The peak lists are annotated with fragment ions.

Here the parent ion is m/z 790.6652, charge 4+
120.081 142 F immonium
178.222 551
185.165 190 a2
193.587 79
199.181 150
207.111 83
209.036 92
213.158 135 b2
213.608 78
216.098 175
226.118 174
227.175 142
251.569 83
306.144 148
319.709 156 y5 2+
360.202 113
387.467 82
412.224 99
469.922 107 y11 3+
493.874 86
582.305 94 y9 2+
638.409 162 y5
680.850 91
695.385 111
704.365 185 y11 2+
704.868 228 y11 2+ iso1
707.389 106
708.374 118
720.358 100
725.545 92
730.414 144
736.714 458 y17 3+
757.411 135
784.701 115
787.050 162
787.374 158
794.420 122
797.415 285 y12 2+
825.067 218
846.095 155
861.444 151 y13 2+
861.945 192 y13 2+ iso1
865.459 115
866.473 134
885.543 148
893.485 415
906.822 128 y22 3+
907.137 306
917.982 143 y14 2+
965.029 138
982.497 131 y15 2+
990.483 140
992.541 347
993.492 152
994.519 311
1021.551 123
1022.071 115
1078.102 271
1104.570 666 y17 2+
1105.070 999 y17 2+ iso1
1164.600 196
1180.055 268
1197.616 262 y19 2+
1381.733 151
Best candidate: LVDNPQVSVPFELQWMLIHC(+57.02)DPLRPR - 90%
PTMs: carbamidomethylation on C20; Formula: C143H223N39O38S2; Theoretical neutral mass: 3158.6158 Da; Explained intensity: 40%; Bond coverage: 11 of 25; From protein: Collagen alpha-1(IX) chain (Col9a1, Q05722); Taxon: Mus musculus; Observed mass: 3158.632 Da

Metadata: Material from Mus musculus was analysed. Sample conditions: strain: MIN6; material: small extracellular vesicles from beta cells; treatment: pro-inflammatory cytokines. Protein cleavage by trypsin. Mass spectrometer Orbitrap Fusion Lumos, fragmentation HCD.